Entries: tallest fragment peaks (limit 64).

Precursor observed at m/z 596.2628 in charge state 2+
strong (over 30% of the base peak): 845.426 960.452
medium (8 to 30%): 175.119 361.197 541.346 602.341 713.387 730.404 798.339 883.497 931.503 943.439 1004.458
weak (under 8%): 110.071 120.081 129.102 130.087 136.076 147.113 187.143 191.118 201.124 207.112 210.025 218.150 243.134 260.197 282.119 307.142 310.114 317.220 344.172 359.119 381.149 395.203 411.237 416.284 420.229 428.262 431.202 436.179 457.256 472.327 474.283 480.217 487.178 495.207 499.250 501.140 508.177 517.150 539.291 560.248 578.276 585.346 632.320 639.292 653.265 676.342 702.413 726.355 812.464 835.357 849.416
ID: AC[Carbamidomethyl]DDQQLWR
Match confidence: 99%
PTMs: carbamidomethylation on C2
Elemental formula: C49H74N16O17S
Theoretical neutral mass: 1190.5139 Da
Mass error: -2.4 ppm
Explained intensity: 49%
Bonds covered: 7 of 8
Source protein: Clathrin heavy chain (PPAR00522_LOCUS12783, A0A7S0V4E8)
Protein positions: 1357-1365
Observed mass: 1190.511 Da
Stretches of unproven order: A1-C2
Marked peaks: 175.119 y1 | 344.172 y2-NH3 | 359.119 internal-DDQ | 361.197 y2 | 457.256 y3-NH3 | 474.283 y3 | 487.178 internal-DDQQ | 602.341 y4 | 730.404 y5 | 845.426 y6 | 960.452 y7

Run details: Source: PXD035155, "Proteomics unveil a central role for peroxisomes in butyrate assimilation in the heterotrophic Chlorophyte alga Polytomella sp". The origin of the sample is Polytomella sp. SAG 198.80. Recorded for this sample: strain: SAG 198.80; material: cells; medium: HAP medium with acetate (1 gC/L); time: exponential growth phase. Digestion was done with trypsin. The instrument in this experiment was Q Exactive HF.